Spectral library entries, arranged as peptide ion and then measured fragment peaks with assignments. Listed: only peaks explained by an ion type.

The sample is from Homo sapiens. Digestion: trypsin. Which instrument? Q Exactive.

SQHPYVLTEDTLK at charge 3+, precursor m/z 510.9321
819.449|32 (y7) / 801.437|10 (y7-18) / 712.340|69 (b6) / 706.361|100 (y6)
688.355|10 (y6-18) / 684.345|23 (a6) / 613.275|48 (b5) / 605.313|34 (y5)
587.304|11 (y5-18) / 585.278|13 (a5) / 497.249|12 (internal HPYV) / 476.269|26 (y4)
447.175|13 (internal TEDT) / 398.184|11 (internal HPY) / 361.243|18 (y3) / 353.156|56 (b3)
346.125|13 (internal TED) / 335.145|23 (b3-18) / 261.124|15 (internal PY) / 260.198|15 (y2)
235.120|11 (internal HP) / 231.098|10 (internal TE) / 147.113|25 (y1) / 136.076|16 (immonium Y)
130.086|17 (y1-17) / 129.103|28 (y1-18) / 110.071|47 (immonium H)
Posterior probability: 99%

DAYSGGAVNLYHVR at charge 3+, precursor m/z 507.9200
900.510|13 (y7) / 801.433|32 (y6) / 687.396|14 (y5) / 574.311|22 (y4)
411.245|12 (y3) / 273.119|11 (internal SGGA) / 202.082|11 (internal SGG) / 187.072|10 (b2)
186.088|7 (internal GGA) / 175.119|13 (y1) / 159.077|28 (a2) / 136.076|100 (immonium Y)
110.072|16 (immonium H)
Posterior probability: 99%